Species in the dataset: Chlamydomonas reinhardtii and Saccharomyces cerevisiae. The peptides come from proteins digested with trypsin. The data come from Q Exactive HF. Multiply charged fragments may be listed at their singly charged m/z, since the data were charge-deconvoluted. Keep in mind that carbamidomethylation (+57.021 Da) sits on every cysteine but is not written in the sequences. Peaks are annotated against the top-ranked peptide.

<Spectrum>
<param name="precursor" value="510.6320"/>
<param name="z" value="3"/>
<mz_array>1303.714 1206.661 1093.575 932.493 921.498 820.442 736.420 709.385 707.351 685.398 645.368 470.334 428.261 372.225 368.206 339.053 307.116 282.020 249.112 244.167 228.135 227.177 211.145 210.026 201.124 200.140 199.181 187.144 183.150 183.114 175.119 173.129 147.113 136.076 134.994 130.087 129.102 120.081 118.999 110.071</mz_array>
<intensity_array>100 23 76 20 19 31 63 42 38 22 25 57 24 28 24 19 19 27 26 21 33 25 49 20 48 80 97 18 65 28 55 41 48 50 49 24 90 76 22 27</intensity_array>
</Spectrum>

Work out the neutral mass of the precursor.
M = (m/z − 1.00728) × 3 = 1528.874 Da.

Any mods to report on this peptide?
None to report.

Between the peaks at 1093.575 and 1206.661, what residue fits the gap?
Between the peaks lies a gap of 113.086, matching leucine or isoleucine (L/I), for which the residue mass is 113.084.

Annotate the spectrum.
147.113: y1 | 372.225: y3 | 736.420: y6 | 1093.575: y9 | 1206.661: y10 | 1303.714: y11 | 227.177: b2 | 129.102: y1-H2O | 130.087: y1-NH3 | 199.181: a2 | 110.071: H immonium

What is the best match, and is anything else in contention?
IIPIIEDARHPQK 99%

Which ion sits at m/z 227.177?
That peak, m/z 227.177, is b2: the first 2 residues (II), charge 1+.